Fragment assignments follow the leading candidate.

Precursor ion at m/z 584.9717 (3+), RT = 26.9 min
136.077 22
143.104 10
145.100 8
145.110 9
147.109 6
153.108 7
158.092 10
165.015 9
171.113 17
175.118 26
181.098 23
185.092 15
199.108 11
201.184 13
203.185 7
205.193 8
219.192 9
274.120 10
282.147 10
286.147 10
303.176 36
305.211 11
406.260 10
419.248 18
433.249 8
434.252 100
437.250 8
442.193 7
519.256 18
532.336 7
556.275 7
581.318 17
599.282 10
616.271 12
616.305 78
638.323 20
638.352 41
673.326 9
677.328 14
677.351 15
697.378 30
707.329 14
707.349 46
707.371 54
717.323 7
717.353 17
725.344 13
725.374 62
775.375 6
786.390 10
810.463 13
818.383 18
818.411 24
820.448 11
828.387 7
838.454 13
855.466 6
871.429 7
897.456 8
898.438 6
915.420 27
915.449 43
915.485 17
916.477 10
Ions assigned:
m/z 175.118: y1
m/z 303.176: y2
m/z 519.256: y4
m/z 616.305: y5
m/z 717.353: y6
m/z 818.411: y7
m/z 915.449: y8
m/z 434.252: b1
m/z 581.318: b2
m/z 638.352: b3
m/z 725.374: b4
m/z 838.454: b5
m/z 158.092: y1-NH3
m/z 286.147: y2-NH3
m/z 599.282: y5-NH3
m/z 897.456: y8-H2O
m/z 898.438: y8-NH3
m/z 707.371: b4-H2O
m/z 820.448: b5-H2O
m/z 406.260: a1
m/z 697.378: a4
m/z 810.463: a5
m/z 171.113: PT-CO internal
m/z 181.098: PT-H2O internal
m/z 185.092: PS internal
m/z 199.108: PT internal
m/z 442.193: PSEQ internal
m/z 305.211: whole tag
Call: [+304.2054]-EFGSLPTTPSEQR
How sure: confident
Molecular formula: C69[13C]7H121N20[15N]O26
Calculated mass: 1751.8997 Da
Matched intensity: 62%
From protein: Syntaxin-7 (STX7, A0ABI7XL53)
Location: 99-111
Order taken from the database: S10-E11

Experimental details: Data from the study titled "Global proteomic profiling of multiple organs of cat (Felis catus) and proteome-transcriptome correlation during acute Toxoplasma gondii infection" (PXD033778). Species: Felis catus. Sample conditions: time: 7 days post-infection. The peptides result from digestion with trypsin. The peptides were measured on TripleTOF 5600.